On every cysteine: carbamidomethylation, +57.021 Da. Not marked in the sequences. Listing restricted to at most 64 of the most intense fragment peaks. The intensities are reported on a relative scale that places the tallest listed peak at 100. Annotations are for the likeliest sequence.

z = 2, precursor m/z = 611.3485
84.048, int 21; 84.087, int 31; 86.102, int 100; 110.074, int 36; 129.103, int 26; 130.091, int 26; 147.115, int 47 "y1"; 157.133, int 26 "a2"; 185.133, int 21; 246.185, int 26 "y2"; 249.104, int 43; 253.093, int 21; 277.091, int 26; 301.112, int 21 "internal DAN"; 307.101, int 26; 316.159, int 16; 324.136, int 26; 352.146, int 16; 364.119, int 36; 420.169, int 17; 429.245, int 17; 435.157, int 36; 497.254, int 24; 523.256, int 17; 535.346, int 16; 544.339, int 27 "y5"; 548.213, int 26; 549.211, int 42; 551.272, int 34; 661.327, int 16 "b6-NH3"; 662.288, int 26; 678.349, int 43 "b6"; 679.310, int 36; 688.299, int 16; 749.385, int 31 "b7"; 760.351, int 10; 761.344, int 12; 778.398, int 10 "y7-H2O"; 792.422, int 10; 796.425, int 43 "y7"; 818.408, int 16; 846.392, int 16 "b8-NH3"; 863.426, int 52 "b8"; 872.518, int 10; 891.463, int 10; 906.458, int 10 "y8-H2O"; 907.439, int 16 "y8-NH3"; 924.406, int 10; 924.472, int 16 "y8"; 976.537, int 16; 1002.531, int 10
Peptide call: ALIQHDANIVK
Match probability: 0.99
Modified residues: none
Theoretical neutral mass: 1220.6877 Da
Share of listed intensity explained: 31%
Backbone bonds with an ion: 7 of 10
Protein: Flagellar hook protein FlgE (flgE, P50610)
Position in protein: 385-395
Protein's organism: Helicobacter pylori

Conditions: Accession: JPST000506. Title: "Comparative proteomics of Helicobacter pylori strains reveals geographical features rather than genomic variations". Experimental condition: organism: Helicobacter pylori. The peptides come from proteins digested with trypsin.